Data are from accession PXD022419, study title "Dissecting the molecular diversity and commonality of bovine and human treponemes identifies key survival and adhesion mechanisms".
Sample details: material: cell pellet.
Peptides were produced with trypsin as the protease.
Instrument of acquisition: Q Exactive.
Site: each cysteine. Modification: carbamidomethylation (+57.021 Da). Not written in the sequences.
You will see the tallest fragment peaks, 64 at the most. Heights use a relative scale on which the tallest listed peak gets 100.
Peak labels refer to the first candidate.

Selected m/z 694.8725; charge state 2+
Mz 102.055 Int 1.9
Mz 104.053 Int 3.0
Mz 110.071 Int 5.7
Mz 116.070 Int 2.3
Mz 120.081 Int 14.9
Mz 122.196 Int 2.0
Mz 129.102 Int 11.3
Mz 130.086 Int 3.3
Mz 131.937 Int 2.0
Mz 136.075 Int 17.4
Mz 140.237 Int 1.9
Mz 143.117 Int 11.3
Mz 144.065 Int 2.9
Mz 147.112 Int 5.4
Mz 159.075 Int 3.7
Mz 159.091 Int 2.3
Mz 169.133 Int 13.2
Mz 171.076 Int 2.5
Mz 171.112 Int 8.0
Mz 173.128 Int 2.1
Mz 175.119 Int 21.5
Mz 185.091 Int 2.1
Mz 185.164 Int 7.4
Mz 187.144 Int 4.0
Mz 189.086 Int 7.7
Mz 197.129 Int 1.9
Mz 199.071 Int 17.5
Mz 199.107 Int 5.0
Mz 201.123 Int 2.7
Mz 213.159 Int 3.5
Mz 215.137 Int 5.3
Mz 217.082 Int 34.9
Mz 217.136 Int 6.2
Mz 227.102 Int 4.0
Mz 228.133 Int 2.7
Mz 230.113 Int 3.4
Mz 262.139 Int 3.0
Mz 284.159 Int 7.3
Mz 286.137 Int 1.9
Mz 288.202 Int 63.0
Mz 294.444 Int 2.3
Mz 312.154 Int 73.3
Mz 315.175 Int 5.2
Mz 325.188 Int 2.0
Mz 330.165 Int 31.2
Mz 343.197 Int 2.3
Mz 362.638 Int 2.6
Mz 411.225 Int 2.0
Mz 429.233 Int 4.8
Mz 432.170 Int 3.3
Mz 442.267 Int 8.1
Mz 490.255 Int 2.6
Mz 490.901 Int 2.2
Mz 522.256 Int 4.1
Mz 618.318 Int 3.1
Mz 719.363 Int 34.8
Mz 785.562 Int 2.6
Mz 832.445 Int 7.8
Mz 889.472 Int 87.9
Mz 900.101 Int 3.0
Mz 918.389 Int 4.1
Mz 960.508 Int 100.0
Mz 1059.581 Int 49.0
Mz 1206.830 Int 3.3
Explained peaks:
175.12 y1 +R
288.20 y2 +L
618.32 y5 +QSD
719.36 y6 +T
832.45 y7 +I
889.47 y8 +G
960.51 y9 +A
1059.58 y10 +V
217.08 b2 +DT
330.17 b3 +I
429.23 b4 +V
199.07 b2-H2O
312.15 b3-H2O
411.23 b4-H2O
189.09 a2
143.12 int VA-CO
171.11 int VA
185.16 int IV-CO
187.14 int TI-CO
197.13 int TI-H2O
213.16 int IV
215.14 int TI
228.13 int VAG
230.11 int TQ
325.19 int ITQ-H2O
343.20 int ITQ
432.17 int TQSD
First choice: DTIVAGITQSDLR [99%]
Monoisotopic mass: 1387.7307 Da
Error: -0.2 ppm
Cleavages seen: 9 of 12
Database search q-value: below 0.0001
Observed mass: 1387.730 Da
Order not fixed by the main ion series: D1-T2, Q9-D11